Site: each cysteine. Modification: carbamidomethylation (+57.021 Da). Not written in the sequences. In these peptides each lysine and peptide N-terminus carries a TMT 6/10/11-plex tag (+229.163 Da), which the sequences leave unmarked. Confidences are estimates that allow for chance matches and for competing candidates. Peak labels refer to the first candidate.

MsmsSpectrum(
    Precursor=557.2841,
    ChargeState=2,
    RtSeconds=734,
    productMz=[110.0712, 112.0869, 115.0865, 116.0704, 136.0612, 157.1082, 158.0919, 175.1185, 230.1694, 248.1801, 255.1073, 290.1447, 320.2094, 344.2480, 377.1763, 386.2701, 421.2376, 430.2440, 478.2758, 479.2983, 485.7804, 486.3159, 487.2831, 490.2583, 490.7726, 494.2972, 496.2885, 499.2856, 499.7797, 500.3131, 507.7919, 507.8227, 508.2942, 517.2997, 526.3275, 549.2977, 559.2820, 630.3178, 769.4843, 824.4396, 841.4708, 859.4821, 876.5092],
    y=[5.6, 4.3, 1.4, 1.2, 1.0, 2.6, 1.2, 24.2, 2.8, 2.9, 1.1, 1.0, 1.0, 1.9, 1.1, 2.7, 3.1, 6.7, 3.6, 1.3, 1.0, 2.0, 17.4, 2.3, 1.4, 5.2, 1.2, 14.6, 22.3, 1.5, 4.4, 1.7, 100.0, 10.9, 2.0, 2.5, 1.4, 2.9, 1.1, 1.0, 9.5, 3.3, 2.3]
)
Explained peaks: 508.29 p-H3PO4++ | 175.12 y1 | 841.47 b6-H3PO4 | 112.09 R-NH3 immonium | 421.24 b6-H3PO4++ | 630.32 y6-H3PO4 | 230.17 tag ion | 386.27 b1 | 157.11 y1-H2O | 490.26 y4 | 526.33 b3-H3PO4 | 559.28 y5-H3PO4 | 158.09 y1-NH3 | 377.18 y3 | 290.14 y2 | 320.21 b4-H3PO4++
Proposed peptide: RAS[Phospho]LSDR
Estimated probability: 99%
Mods: phosphorylation on S3
Chemical formula: C39[13C]4H78N14[15N]O17P
Theoretical neutral mass: 1112.5542 Da
Precursor error: -0.5 ppm
Share of listed intensity explained: 57%
Protein: Protein phosphatase 1 regulatory inhibitor subunit 16B isoform X2 (ppp1r16b, A0AC58JWN8)
Residues: 354-360
Observed mass: 1112.554 Da
Residues whose order the peaks leave open: A2-S3

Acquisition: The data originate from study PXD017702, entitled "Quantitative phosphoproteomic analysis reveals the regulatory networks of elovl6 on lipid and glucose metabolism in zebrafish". organism=Danio rerio. Proteolytic enzyme: trypsin. Spectra were recorded on Q Exactive Plus using HCD fragmentation.